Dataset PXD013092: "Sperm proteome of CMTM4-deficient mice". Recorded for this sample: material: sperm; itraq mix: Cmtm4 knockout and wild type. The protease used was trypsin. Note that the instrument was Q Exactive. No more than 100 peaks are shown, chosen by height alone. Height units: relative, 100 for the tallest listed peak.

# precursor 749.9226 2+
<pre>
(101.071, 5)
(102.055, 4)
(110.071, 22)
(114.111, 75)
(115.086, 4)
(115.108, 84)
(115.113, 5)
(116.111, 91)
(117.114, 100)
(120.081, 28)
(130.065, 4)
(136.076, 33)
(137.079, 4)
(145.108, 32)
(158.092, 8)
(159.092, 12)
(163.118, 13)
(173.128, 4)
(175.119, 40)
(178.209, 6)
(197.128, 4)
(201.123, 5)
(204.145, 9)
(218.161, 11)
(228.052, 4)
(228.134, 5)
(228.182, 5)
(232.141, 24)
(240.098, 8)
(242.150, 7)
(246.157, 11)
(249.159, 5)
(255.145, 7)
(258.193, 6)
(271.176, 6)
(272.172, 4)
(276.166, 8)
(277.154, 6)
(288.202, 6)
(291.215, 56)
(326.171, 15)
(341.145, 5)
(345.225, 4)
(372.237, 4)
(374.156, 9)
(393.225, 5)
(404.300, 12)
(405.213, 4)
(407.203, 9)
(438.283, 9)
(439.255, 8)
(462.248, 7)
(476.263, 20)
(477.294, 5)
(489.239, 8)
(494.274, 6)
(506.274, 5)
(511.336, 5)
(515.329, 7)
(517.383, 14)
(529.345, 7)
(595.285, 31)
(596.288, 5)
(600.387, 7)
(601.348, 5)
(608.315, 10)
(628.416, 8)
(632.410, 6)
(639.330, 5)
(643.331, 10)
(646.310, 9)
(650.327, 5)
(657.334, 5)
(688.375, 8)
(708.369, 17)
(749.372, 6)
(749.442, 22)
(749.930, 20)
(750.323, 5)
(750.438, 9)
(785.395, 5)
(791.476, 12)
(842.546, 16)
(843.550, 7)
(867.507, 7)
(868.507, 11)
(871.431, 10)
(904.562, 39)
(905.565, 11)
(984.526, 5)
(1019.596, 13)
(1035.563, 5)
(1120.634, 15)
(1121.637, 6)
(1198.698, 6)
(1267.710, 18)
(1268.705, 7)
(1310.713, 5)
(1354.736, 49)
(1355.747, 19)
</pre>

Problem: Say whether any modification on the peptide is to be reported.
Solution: Yes, this peptide has an iTRAQ 4-plex tag on the N-terminus.

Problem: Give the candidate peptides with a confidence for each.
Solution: {"[iTRAQ4plex]-SFTDLYIQVIR": "99%"}

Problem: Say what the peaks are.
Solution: imm(Q) = 101.071 | reporter ion = 114.111 | reporter ion = 115.108 | reporter ion = 115.113 | reporter ion = 116.111 | reporter ion = 117.114 | imm(F) = 120.081 | imm(Y) = 136.076 | imm(Y) isotope = 137.079 | whole tag = 145.108 | y_1-NH3 = 158.092 | y_1 = 175.119 | a_1 = 204.145 | b_1 = 232.141 | y_2-NH3 = 271.176 | y_2 = 288.202 | internal YIQ = 405.213 | b_3-H2O = 462.248 | y_4 = 515.329 | b_4 = 595.285 | b_4 isotope = 596.288 | y_5 = 628.416 | b_5 = 708.369 | y_6 = 791.476 | b_6 = 871.431 | y_7 = 904.562 | y_7 isotope = 905.565 | b_7 = 984.526 | y_8 = 1019.596 | y_9 = 1120.634 | y_9 isotope = 1121.637 | y_10 = 1267.710 | y_10 isotope = 1268.705

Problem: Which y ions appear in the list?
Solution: y1, y2, y4, y5, y6, y7, y8, y9 and y10.